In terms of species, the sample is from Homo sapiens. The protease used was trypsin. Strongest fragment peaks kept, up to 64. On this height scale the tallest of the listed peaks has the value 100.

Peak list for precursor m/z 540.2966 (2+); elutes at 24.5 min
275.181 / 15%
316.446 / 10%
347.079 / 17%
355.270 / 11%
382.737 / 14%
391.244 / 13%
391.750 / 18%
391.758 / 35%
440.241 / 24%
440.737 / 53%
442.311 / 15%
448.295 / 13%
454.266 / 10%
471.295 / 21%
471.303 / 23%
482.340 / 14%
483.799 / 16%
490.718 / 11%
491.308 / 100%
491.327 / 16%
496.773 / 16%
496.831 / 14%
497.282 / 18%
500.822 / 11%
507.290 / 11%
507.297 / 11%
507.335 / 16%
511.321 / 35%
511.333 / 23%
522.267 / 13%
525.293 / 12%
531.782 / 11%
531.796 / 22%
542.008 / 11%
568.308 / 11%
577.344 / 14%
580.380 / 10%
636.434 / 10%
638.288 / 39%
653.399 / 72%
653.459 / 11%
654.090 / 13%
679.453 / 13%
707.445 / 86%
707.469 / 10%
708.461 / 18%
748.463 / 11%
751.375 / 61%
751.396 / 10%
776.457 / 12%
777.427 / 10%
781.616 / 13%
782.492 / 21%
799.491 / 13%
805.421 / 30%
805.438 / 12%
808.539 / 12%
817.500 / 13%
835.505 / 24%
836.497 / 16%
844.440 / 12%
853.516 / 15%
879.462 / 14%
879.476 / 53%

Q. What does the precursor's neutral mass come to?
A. It is 1078.579 Da, since (m/z − 1.00728) × 2 gives that value.

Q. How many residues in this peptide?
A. It has 9 residues.

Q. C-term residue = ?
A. K (lysine).

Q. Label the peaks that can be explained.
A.
471.30: y4
638.29: y5
751.38: y6
879.48: y7
440.24: y7++
496.77: y8++
442.31: b4
805.42: b7
454.27: y4-NH3
653.40: y6-H3PO4
391.24: y7-H3PO4++
511.32: b5-H3PO4
707.45: b7-H3PO4
835.51: b8-H3PO4
777.43: a7
491.31: parent-H3PO4++
531.78: parent-NH3++
355.27: int. LKL
522.27: int. LKLS(ph)

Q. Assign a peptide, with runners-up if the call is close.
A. SLKLS(ph)PVQK
Est. probability: 99%

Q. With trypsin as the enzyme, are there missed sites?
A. The sequence shows 1: after K3.

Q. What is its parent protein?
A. X-linked retinitis pigmentosa GTPase regulator (RPGR, Q92834), residues 514 to 522.